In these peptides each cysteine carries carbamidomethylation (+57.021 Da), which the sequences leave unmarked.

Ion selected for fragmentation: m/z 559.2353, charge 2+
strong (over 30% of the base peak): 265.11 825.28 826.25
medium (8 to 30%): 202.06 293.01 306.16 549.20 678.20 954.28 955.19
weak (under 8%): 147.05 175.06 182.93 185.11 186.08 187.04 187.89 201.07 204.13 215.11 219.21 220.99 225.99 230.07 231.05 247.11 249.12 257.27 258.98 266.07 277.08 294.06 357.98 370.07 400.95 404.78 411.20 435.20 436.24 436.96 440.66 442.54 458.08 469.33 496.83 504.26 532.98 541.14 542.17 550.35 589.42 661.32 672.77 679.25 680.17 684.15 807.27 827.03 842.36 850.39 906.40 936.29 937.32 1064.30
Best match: YEFENEMR
Estimated confidence: almost certain
Other possibilities: nothing close
Molecular formula: C48H68N12O17S
Calculated monoisotopic mass: 1116.4546 Da
Error: +1.3 ppm
Explained intensity: 69%
Bond coverage: 7 of 7
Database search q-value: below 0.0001
Organism: Filifactor alocis
Observed mass: 1116.456 Da
Order not shown by the fragments: none
Fragment ions:
825.28	y6
265.11	a2
826.25	y6 isotope
293.01	b2
678.20	y5
549.20	y4
954.28	y7
306.16	y2
955.19	y7 isotope
936.29	y7-H2O
175.06	y1
679.25	y5 isotope
541.14	a4
435.20	y3

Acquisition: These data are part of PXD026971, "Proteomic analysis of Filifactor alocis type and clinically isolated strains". The sample originates from Filifactor alocis. Sample details: material: cells; medium: fastidious anaerobe agar; time: 3 days; extract: tryptic digest (PreOmics iST). Proteins were subjected to digestion with trypsin. Spectra from Orbitrap Fusion, fragmentation method HCD. Fragments were measured at unit resolution, so match them within 0.5 m/z.